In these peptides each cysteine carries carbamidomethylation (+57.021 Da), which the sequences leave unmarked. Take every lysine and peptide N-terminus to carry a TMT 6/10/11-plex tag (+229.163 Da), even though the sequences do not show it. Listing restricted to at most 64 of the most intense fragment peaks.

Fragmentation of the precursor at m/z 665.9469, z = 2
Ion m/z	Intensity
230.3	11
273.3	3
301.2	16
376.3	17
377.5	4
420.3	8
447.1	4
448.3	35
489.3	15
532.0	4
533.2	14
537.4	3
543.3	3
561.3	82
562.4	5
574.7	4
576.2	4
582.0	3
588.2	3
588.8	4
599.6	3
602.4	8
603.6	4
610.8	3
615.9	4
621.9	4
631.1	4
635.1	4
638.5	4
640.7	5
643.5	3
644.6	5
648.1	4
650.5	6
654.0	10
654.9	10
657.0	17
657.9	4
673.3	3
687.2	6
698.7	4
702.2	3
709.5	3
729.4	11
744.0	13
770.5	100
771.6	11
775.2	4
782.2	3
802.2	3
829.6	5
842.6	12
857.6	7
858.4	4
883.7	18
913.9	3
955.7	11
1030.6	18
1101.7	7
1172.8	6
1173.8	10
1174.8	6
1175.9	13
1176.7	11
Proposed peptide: AFLPALLK
Probability correct: 99%
Molecular formula: C60[13C]8H113N11[15N]2O13 | Calculated monoisotopic mass: 1329.8790 Da | Mass error: +0.2 ppm | Explained intensity: 64% | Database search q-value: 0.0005 | From protein: CLIP-associating protein 1-B (PAPYR_1317, A0ABQ8UWK9) | Location: 163-170 | Order not fixed by the main ion series: P4-A5
Peak labels: 376.3 y(1), 489.3 y(2), 602.4 y(3), 770.5 y(5), 883.7 y(6), 1030.6 y(7), 301.2 b(1), 448.3 b(2), 561.3 b(3), 729.4 b(5), 842.6 b(6), 955.7 b(7), 543.3 b(3)-H2O, 273.3 a(1), 420.3 a(2), 533.2 a(3), 657.0 prec-H2O^2, 562.4 b(3) 13C, 603.6 y(3) 13C, 771.6 y(5) 13C

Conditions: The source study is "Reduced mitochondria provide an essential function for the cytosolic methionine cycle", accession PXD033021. organism=Paratrimastix pyriformis. Conditions of this sample: material: cells; tmt channels: differential centrifugation subcellular fractions (LOPIT). Proteins were proteolysed with trypsin. Data were collected with CID fragmentation on Orbitrap Fusion. Low-resolution MS/MS; allow 0.5 m/z on fragment masses.